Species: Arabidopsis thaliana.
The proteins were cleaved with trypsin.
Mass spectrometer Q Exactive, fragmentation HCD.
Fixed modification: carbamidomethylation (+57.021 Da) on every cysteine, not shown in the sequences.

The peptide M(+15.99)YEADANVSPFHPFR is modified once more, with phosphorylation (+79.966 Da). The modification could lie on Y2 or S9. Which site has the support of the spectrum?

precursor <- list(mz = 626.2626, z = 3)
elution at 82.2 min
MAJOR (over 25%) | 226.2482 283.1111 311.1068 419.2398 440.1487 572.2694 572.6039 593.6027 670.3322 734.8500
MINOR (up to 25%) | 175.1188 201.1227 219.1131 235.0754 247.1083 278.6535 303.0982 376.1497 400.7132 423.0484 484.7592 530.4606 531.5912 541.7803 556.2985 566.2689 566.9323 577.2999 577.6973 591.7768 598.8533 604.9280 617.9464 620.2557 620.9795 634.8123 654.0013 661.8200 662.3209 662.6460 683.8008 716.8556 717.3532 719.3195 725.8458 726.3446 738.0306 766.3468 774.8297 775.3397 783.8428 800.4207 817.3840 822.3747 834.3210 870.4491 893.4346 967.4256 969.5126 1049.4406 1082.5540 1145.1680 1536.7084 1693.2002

S9 carries the modification: M(+15.99)YEADANVS(+79.97)PFHPFR. The assignment to S9 agrees with b2 at 311.1068, b3 at 440.1487 and y12^2 at 719.3195, while the assignment to Y2 does not.

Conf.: 99%
Fragment ions: 283.1111 (a2); 419.2398 (y3); 311.1068 (b2); 734.8500 (y13-H3PO4^2); 670.3322 (y12-H3PO4^2); 593.6027 (p-H3PO4^3); 440.1487 (b3); 800.4207 (y6); 556.2985 (y4); 719.3195 (y12^2); 634.8123 (y11-H3PO4^2); 577.2999 (y10-H3PO4^2); 604.9280 (p-CH4SO^3); 175.1188 (y1); 783.8428 (y13^2); 400.7132 (y6^2); 484.7592 (y8-H3PO4^2); 376.1497 (b3-CH4SO); 278.6535 (y4^2); 967.4256 (y7); 247.1083 (b2-CH4SO); 774.8297 (y13-H2O^2); 541.7803 (y9-H3PO4^2); 683.8008 (y11^2); 1082.5540 (y9-H3PO4); 620.2557 (p-H2O^3)